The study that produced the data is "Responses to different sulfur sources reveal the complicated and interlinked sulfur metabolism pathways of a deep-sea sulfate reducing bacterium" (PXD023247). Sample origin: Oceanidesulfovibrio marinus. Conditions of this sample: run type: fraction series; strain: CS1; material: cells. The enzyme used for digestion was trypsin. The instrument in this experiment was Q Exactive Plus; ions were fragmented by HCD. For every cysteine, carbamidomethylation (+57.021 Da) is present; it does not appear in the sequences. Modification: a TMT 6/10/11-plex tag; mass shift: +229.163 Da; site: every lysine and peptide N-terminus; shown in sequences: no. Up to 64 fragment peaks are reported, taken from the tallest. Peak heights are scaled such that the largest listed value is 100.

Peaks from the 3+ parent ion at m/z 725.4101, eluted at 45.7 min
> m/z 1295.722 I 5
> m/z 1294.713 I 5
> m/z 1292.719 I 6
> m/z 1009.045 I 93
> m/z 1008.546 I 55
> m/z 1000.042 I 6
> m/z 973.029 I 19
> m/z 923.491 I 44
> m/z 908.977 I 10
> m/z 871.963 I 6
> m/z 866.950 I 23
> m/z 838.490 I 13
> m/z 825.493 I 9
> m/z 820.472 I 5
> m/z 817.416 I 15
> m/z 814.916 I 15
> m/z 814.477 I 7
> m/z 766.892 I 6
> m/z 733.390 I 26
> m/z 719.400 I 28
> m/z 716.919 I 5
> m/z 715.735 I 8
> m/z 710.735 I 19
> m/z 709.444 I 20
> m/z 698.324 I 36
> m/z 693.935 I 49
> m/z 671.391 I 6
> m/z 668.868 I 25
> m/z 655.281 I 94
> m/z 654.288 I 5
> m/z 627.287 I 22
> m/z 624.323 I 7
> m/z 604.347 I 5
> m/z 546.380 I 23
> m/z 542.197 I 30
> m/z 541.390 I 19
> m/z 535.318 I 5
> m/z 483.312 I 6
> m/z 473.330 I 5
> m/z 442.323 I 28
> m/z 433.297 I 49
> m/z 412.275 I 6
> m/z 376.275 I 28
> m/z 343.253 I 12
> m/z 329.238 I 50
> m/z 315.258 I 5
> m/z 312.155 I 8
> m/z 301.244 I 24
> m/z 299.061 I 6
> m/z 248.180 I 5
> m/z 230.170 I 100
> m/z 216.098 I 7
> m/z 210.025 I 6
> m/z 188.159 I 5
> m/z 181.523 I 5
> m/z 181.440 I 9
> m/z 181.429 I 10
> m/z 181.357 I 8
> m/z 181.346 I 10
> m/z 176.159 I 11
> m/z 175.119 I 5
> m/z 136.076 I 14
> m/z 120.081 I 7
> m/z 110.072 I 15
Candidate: VIVTSQQTVEEYIGK and a sodium ion in place of a proton (+21.982 Da), position not fixed by the fragments (good)
Taxon: Oceanidesulfovibrio marinus
Precursor neutral mass: 2173.208 Da
Labelled peaks: 376.275 (y1), 433.297 (y2), 546.380 (y3), 709.444 (y4), 838.490 (y5), 766.892 (y11++), 817.416 (y12++), 866.950 (y13++), 923.491 (y14++), 329.238 (b1), 442.323 (b2), 541.390 (b3), 820.472 (y5-H2O), 301.244 (a1), 719.400 (precursor-H2O+++), 136.076 (imm. Y), 230.170 (cleaved tag)